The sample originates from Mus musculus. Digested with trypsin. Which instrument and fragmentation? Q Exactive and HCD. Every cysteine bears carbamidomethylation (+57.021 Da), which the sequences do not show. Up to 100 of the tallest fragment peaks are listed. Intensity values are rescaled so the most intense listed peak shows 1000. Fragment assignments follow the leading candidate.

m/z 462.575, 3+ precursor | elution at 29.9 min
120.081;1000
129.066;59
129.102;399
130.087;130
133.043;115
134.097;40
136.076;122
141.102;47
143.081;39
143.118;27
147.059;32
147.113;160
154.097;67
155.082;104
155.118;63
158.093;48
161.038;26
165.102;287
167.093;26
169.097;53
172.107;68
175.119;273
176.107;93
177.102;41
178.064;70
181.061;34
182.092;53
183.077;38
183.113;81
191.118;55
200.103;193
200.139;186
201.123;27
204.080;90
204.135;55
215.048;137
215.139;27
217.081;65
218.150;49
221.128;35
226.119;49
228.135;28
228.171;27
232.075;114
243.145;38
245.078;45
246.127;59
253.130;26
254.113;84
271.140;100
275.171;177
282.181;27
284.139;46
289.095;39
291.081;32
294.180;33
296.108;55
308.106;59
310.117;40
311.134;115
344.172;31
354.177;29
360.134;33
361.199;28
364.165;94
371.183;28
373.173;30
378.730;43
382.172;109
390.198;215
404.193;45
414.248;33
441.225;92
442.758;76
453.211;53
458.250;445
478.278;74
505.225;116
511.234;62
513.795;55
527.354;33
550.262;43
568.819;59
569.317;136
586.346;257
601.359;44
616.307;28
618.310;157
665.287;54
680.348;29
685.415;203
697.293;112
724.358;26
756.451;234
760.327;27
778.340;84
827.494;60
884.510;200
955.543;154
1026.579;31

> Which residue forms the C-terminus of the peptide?
R = arginine.

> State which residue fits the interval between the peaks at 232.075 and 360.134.
Measured gap 128.059 versus residue mass 128.059: a match to glutamine (Q).

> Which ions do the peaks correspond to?
175.119,y1 +R
361.199,y2 +W
458.250,y3 +P
586.346,y4 +K
685.415,y5 +V
756.451,y6 +A
378.730,y6²⁺
827.494,y7 +A
414.248,y7²⁺
884.510,y8 +G
442.758,y8²⁺
955.543,y9 +A
478.278,y9²⁺
1026.579,y10 +A
513.795,y10²⁺
232.075,b2 +AC
360.134,b3 +Q
158.093,y1-NH3
344.172,y2-NH3
441.225,y3-NH3
569.317,y4-NH3
204.080,a2
200.103,int AAG
271.140,int QAA
133.043,C(cam) immonium

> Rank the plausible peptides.
ACQAAGAAVKPWR
Confidence: 99%

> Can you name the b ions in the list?
b2 and b3.

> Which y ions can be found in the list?
y1, y2, y3, y4, y5, y6, y7, y8, y9 and y10.

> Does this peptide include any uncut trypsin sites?
There are none.

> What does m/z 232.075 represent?
m/z 232.075, ion b2, the first 2 residues (AC), charge 1+.